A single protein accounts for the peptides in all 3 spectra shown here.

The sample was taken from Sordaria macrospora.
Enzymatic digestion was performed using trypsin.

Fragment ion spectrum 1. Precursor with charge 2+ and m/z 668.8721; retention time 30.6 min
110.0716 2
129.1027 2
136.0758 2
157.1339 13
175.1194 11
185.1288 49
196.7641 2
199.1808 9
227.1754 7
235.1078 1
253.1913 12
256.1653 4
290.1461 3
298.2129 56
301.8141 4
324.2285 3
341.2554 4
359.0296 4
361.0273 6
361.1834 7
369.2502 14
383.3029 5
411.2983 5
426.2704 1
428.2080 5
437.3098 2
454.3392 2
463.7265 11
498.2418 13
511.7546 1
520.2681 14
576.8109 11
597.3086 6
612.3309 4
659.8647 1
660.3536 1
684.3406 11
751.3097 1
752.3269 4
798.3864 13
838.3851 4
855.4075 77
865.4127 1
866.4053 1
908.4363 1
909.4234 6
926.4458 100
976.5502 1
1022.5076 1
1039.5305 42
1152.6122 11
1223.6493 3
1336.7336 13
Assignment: IALLAGNSVHADR [0.99]
Peak annotations: y9 = 926.45, y8 = 855.41, b3 = 298.21, b2 = 185.13, y10 = 1039.53, y10++ = 520.27, int ALLA = 369.25, y4 = 498.24, parent = 1336.73, a2 = 157.13, y7 = 798.39, y11++ = 576.81, y11 = 1152.61, y9++ = 463.73, y1 = 175.12, y6 = 684.34, int LL-CO = 199.18, y3 = 361.18, int LL = 227.18, y5 = 597.31, y9-NH3 = 909.42, a4 = 383.30, y8++ = 428.21, b4 = 411.30, y8-NH3 = 838.39, y12++ = 612.33, y2 = 290.15, y12 = 1223.65, imm(H) = 110.07, b10 = 976.55, y10-NH3++ = 511.75, parent-NH3++ = 660.35, y9-H2O = 908.44, y10-NH3 = 1022.51, parent-H2O++ = 659.86

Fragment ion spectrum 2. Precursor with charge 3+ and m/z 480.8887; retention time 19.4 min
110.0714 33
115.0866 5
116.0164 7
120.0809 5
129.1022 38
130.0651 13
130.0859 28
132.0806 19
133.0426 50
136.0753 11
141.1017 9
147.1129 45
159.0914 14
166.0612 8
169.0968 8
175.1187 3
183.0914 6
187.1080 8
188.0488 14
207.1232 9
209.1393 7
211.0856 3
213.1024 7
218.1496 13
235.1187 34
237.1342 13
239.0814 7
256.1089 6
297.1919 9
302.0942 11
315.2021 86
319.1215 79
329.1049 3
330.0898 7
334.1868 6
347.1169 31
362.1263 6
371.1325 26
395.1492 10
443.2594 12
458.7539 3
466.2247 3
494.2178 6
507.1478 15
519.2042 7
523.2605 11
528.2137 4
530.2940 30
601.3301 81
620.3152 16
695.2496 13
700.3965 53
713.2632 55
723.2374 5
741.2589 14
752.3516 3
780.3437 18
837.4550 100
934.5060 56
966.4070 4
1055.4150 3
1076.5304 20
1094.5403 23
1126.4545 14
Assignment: C(cam)WC(cam)PHVASGAPAK [0.99]
Peak annotations: y9 = 837.46, y3 = 315.20, y7 = 601.33, a2 = 319.12, y10 = 934.51, a5 = 713.26, y8 = 700.40, a1 = 133.04, y1 = 147.11, y1-H2O = 129.10, int PH = 235.12, imm(H) = 110.07, b2 = 347.12, y6 = 530.29, y1-NH3 = 130.09, b5++ = 371.13, y11 = 1094.54, y11-H2O = 1076.53, b3 = 507.15, b10 = 1126.45, imm(W) = 159.09, b5 = 741.26, y2 = 218.15, int HV = 237.13, y5 = 443.26, int C(cam)PH = 395.15, int AP-CO = 141.10, y3-H2O = 297.19, int PH-CO = 207.12, int AP = 169.10, int HV-CO = 209.14, b9-H2O++ = 519.20, int PHV = 334.19, b5-H2O++ = 362.13, int C(cam)PHV = 494.22, b9++ = 528.21, b2-H2O = 329.10, y10-H2O++ = 458.75, b9 = 1055.42

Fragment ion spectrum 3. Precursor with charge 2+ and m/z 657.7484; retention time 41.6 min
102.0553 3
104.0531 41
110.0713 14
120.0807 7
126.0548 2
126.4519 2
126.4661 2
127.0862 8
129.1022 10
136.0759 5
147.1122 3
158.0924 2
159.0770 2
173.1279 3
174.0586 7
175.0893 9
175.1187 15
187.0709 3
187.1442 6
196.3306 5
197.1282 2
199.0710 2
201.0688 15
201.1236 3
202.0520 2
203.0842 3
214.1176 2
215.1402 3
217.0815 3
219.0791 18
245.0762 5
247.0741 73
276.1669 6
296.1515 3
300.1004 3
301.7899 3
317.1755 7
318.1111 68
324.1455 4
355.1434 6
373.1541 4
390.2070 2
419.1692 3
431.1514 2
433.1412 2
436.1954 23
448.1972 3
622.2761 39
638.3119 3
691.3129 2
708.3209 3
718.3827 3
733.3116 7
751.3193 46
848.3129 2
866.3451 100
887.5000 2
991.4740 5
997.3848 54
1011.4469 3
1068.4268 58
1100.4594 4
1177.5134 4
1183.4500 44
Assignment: MDAMDEWC(cam)TR [0.99]
Peak annotations: y6 = 866.35, b2 = 247.07, b3 = 318.11, y8 = 1068.43, y7 = 997.38, y5 = 751.32, y9 = 1183.45, imm(M) = 104.05, y4 = 622.28, y3 = 436.20, a2 = 219.08, y1 = 175.12, int AM-CO = 175.09, y5-H2O = 733.31, y2 = 276.17, int DE = 245.08, b3-H2O = 300.10, int DA = 187.07, imm(E) = 102.06, int AM = 203.08, y3-NH3 = 419.17, int DE-CO = 217.08, y1-NH3 = 158.09, int DA-CO = 159.08, int DAMD = 433.14

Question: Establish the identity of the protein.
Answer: Exonuclease domain-containing protein (SMACR_04220, A0A8S8ZS79).

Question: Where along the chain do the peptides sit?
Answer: MDAMDEWCTR (68-77), IALLAGNSVHADR (115-127), CWCPHVASGAPAK (158-170).

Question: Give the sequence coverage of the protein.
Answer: 36 of the 198 residues, or 18%.